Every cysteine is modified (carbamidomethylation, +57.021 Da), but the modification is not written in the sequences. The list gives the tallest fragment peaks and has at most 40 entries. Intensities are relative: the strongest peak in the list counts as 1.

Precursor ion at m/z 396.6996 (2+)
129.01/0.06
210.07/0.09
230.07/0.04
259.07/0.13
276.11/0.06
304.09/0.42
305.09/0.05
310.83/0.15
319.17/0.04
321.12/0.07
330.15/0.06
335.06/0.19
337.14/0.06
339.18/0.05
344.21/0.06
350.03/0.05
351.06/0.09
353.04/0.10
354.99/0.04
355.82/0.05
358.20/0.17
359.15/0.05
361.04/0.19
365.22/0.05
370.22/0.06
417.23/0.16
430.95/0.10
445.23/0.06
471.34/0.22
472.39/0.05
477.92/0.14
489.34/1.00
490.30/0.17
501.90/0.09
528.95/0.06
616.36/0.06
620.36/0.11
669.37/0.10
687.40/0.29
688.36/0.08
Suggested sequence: DGMLKAAS
Certainty: near certain
PTMs: none
Formula: C32H57N9O12S
Monoisotopic mass: 791.3847 Da
Mass error: -0.1 ppm
Intensity explained: 61%
Precursor neutral mass: 791.385 Da
Peak assignments:
ion	m/z
y(3)-18	230.07
a(3)	276.11
b(3)	304.09
y(6)^2	310.83
y(7)^2	339.18
y(4)-18	358.20
b(4)	417.23
y(5)-18	471.34
y(5)	489.34
y(5) M+1	490.30
b(6)	616.36
y(6)	620.36
b(7)-18	669.37
b(7)	687.40
b(7) M+1	688.36

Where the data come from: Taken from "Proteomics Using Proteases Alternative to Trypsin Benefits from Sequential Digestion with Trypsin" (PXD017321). This one is from Schizosaccharomyces pombe OY26. The study compares proteases alternative to trypsin (elastase, AspN, GluC, chymotrypsin, proteinase K), alone or in sequential digestion with trypsin, for protein identification and sequence coverage in fission yeast whole cell lysates. The runs deposited here are replicate digests of one lysate with AspN or GluC. Experimental condition: strain: oy26; material: whole cell lysate; extract: in-gel digest with AspN. The sample was digested using Asp-N. Instrument and fragmentation method: LTQ Orbitrap Elite, CID. Fragment tolerance: 0.5 m/z.